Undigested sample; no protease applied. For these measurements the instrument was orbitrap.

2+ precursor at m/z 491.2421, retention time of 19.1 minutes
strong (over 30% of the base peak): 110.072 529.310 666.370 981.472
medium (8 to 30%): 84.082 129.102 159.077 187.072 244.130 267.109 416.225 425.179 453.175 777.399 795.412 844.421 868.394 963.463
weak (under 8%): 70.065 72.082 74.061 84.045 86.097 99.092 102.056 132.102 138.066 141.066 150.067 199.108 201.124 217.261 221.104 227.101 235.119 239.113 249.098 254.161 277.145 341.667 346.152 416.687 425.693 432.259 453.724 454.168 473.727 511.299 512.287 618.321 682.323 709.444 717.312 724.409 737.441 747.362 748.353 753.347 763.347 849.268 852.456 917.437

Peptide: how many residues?
Number of residues: 9.

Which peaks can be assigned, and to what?
132.10 (y1); 432.26 (y4); 529.31 (y5); 666.37 (y6); 795.41 (y7); 187.07 (b2); 453.18 (b4); 763.35 (b7); 425.69 (b8++); 201.12 (y2-H2O); 511.30 (y5-H2O); 512.29 (y5-NH3); 777.40 (y7-H2O); 453.72 (y8-H2O++); 416.69 (b8-H2O++); 159.08 (a2); 425.18 (a4); 981.47 (prec); 235.12 (int(HP)); 239.11 (int(EH-CO)); 249.10 (int(EH-H2O)); 254.16 (int(PR)); 267.11 (int(EH)); 70.07 (imm P); 84.05 (imm E-H2O); 86.10 (imm L/I); 102.06 (imm E); 110.07 (imm H)

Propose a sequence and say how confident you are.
{"GEEHPRGSI": "near certain, 99%"}

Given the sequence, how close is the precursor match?
theoretical_mz=491.2411; error=+2.1 ppm.

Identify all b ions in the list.
b2, b4, b7 and b8.

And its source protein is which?
WD repeat-containing protein 11 (WDR11, Q9BZH6), residues 438 to 446.